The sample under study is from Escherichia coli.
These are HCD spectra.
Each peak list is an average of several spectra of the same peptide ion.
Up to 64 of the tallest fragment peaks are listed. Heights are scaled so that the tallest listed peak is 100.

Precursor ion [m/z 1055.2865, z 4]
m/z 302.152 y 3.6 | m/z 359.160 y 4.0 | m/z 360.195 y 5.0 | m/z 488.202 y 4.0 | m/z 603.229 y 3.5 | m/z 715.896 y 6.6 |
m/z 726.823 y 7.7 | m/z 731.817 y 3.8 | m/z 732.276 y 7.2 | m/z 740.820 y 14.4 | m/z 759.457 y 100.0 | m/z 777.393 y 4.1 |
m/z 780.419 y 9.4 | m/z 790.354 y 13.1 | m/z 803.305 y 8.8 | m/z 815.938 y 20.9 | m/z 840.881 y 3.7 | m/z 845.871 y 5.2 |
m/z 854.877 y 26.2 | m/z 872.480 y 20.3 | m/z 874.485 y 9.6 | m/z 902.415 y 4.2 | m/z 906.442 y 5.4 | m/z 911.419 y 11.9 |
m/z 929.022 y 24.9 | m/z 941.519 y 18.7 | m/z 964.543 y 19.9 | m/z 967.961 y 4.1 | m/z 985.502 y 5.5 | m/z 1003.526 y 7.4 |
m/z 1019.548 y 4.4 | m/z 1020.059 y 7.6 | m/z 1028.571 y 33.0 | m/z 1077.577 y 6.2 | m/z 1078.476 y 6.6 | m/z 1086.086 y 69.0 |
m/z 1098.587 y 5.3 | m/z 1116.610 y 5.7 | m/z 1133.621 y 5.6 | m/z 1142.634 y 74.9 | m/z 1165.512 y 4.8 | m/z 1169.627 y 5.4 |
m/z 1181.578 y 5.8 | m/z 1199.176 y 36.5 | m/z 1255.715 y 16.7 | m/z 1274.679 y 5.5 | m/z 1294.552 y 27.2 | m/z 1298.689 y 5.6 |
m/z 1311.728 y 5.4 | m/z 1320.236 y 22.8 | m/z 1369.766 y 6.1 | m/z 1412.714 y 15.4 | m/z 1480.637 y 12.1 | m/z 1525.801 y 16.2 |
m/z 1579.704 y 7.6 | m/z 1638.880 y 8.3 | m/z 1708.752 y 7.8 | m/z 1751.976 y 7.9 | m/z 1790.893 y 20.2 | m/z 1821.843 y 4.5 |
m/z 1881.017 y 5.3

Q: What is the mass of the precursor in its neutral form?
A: Multiplying (m/z − 1.00728) by 4 gives a neutral mass of 4217.117 Da.

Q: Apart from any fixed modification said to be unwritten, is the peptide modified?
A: No, none.

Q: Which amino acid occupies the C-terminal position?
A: R, arginine.

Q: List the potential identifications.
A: AADTEDEAKFSEWVELLLDQALLAERGTLEDPNLFIR
Match probability: 0.99

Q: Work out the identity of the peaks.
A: 759.457 = y6, 1142.634 = y20++, 1086.086 = y19++, 1199.176 = y21++, 1028.571 = y18++, 1294.552 = b12, 854.877 = b15++, 929.022 = y16++, 1320.236 = y23++, 815.938 = y14++, 872.480 = y15++, 964.543 = y17++, 1255.715 = y22++, 740.820 = b13++, 790.354 = b14++, 1480.637 = b13, 911.419 = b16++, 874.485 = y7, 780.419 = y13++, 803.305 = b8, 1708.752 = b15, 1020.059 = y18-NH3++, 1579.704 = b14, 1003.526 = y8, 732.276 = b7, 1078.476 = b10, 715.896 = y12++, 1077.577 = y19-NH3++, 1369.766 = y24++, 1181.578 = b21++, 1116.610 = y9, 1133.621 = y20-H2O++, 1274.679 = y11, 1311.728 = y23-NH3++, 845.871 = b15-H2O++, 1165.512 = b11, 1821.843 = b16, 902.415 = b16-H2O++, 967.961 = b17++, 359.160 = b4, 488.202 = b5, 731.817 = b13-H2O++, 603.229 = b6

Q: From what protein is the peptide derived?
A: Chaperone protein HtpG (htpG, P0A6Z3), residues 580 to 616.

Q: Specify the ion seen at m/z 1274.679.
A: m/z 1274.679, ion y11, the last 11 residues (GTLEDPNLFIR), charge 1+.